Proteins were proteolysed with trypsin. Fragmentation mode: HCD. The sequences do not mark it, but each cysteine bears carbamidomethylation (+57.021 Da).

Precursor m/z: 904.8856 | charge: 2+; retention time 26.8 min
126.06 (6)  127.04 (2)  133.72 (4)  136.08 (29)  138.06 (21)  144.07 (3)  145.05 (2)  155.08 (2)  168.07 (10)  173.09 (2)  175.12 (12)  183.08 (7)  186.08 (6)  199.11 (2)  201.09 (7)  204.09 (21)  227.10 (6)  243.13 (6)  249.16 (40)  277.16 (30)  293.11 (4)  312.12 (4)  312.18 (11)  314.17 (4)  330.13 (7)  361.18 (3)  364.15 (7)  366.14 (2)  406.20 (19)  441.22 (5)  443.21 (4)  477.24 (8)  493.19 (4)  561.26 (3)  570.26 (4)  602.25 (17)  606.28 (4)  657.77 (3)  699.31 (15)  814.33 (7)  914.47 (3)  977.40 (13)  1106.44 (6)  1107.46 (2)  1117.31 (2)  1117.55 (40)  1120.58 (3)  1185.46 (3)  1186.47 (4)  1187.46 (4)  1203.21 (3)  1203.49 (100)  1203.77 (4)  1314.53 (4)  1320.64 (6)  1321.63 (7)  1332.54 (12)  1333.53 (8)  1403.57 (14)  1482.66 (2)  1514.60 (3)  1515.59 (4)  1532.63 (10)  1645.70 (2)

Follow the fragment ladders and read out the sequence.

Since the precursor at m/z 904.8856 has charge 2+, its neutral mass is 1807.757 Da.

From the C-terminus, the y series, with water plus one proton (19.018) as its origin:
y1 175.12: +156.10 = R
y2 312.18: +137.06 = H
y3 441.22: +129.04 = E
y4 570.26: +129.04 = E
y5 699.31: +129.05 = E
y6 814.33: +115.02 = D
y7 977.40: +163.07 = Y
y8 1106.44: +129.04 = E
y9 1203.49: +97.05 = P
y10 1332.54: +129.05 = E
y11 1403.57: +71.03 = A
y12 1532.63: +129.06 = E
y13 1645.70: +113.07 = L/I
Going from the last y ion to the whole peptide (MH+): 163.06 = Y

Starting from a proton (1.007), the b series reads from the N-terminus:
b2 277.16: +276.15 = a gap consistent with L/I + Y
b3 406.20: +129.04 = E
b4 477.24: +71.04 = A
b5 606.28: +129.04 = E

Peptide match YLEAEPEYDEEEHR; calc. mass 1807.754 Da. The steps do not tell L from I, so the letters chosen there are not shown by the ladders.

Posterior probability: 99%
Fragment annotation: 175.12: y1, 312.18: y2, 441.22: y3, 570.26: y4, 699.31: y5, 814.33: y6, 977.40: y7, 1106.44: y8, 1203.49: y9, 602.25: y9²⁺, 1332.54: y10, 1403.57: y11, 1532.63: y12, 1645.70: y13, 277.16: b2, 406.20: b3, 477.24: b4, 606.28: b5, 1186.47: y9-NH3, 1314.53: y10-H2O, 657.77: y10-H2O²⁺, 1514.60: y12-H2O, 1515.59: y12-NH3, 249.16: a2, 173.09: internal EA-CO, 183.08: internal EA-H2O, 199.11: internal EP-CO, 201.09: internal EA, 227.10: internal EP, 243.13: internal LE, 293.11: internal EY, 312.12: internal EAE-H2O, 314.17: internal LEA, 330.13: internal EAE, 443.21: internal LEAE, 136.08: immonium Y